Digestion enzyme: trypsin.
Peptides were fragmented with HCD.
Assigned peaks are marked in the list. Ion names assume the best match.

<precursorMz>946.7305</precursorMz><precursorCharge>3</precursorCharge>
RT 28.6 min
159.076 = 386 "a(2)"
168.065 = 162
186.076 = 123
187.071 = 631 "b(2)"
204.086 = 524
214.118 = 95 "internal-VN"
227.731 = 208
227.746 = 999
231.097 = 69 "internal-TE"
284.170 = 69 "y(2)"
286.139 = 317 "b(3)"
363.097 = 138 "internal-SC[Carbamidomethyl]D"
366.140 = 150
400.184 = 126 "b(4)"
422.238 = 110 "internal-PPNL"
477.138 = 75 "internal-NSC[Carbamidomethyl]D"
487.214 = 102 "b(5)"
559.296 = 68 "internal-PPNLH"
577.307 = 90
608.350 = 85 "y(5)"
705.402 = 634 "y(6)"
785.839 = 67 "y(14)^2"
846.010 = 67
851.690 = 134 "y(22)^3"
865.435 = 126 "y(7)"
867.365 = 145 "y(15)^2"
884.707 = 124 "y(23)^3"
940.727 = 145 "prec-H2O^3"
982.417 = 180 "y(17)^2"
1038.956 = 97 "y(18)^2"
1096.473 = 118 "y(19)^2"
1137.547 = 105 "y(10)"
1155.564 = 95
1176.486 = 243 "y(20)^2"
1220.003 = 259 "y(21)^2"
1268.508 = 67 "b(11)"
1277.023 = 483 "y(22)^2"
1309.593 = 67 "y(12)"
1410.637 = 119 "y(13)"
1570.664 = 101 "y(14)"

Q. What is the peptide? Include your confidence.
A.
- DAVNSC[Carbamidomethyl]DITEYC[Carbamidomethyl]TGDSGQC[Carbamidomethyl]PPNLHK (near certain, 99%)